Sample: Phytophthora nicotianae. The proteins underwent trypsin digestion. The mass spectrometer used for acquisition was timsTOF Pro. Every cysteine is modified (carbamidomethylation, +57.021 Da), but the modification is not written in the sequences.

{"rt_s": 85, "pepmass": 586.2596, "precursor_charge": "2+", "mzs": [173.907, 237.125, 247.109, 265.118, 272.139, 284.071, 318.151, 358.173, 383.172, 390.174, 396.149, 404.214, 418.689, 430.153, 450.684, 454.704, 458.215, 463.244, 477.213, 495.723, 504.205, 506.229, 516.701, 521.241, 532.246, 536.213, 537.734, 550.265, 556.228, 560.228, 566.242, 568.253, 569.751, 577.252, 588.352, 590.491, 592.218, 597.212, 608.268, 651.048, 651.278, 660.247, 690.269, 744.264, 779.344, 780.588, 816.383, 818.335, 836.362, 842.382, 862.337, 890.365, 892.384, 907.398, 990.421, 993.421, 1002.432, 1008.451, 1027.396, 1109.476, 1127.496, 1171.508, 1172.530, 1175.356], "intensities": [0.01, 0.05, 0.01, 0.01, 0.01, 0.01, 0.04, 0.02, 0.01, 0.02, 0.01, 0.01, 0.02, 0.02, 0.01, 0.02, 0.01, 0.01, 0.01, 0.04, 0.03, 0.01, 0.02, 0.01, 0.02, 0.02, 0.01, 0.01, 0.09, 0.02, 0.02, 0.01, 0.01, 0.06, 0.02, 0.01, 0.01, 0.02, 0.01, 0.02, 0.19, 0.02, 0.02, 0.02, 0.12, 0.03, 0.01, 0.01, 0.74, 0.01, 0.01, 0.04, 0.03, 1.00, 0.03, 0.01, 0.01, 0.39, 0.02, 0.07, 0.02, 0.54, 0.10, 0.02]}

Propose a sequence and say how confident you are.
YTAGQSCAADK [99%]

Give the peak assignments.
  237.125 a2
  247.109 b2-H2O
  265.118 b2
  318.151 b3-H2O
  358.173 TAGQ internal
  390.174 y7 2+
  404.214 y4
  418.689 y8 2+
  495.723 y10-H2O 2+
  504.205 b5-NH3
  521.241 b5
  577.252 parent-H2O 2+
  608.268 b6
  651.278 y6
  779.344 y7
  818.335 y8-H2O
  836.362 y8
  890.365 y9-NH3
  892.384 b9-H2O
  907.398 y9
  990.421 y10-H2O
  1008.451 y10
  1171.508 parent

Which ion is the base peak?
m/z: 907.398 | Ion: y9 | Description: the last 9 residues (AGQSCAADK), charge 1+